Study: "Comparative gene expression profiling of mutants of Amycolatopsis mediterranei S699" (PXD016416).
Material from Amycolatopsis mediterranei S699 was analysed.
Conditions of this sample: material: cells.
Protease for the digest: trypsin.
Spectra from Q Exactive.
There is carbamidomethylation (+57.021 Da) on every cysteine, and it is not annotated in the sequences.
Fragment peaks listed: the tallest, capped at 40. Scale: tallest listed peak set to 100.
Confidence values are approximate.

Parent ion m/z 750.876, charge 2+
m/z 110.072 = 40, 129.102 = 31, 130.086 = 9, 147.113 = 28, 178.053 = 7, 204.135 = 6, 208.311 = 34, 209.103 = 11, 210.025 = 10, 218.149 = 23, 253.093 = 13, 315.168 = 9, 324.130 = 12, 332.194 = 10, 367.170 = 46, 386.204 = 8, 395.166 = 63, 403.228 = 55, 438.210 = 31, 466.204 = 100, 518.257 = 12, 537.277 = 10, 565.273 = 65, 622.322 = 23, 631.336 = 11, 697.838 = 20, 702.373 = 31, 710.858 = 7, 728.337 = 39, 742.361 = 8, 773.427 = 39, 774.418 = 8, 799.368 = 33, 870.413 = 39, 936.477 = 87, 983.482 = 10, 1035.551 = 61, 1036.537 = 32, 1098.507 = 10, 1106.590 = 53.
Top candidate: AADHAVYAALDANAK - 99%
Modifications: none
Backbone bonds with an ion: 12 of 14
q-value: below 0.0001
From protein: Glutamate-1-semialdehyde 2,1-aminomutase (hemL, A0A9R0U5X9)
Taxon: Amycolatopsis mediterranei
Peak annotations: y1 at 147.113, y2 at 218.149, y3 at 332.194, y4 at 403.228, y5 at 518.257, y6 at 631.336, y7 at 702.373, y8 at 773.427, y9 at 936.477, y10 at 1035.551, y11 at 1106.590, y12^2 at 622.322, b4 at 395.166, b5 at 466.204, b6 at 565.273, b7 at 728.337, b8 at 799.368, b9 at 870.413, b10 at 983.482, b11 at 1098.507, y1-18 at 129.102, y1-17 at 130.086, y3-17 at 315.168, y4-17 at 386.204, a4 at 367.170, a5 at 438.210, a6 at 537.277, p-17^2 at 742.361, HA internal at 209.103, DH internal at 253.093, ADH internal at 324.130, H immonium at 110.072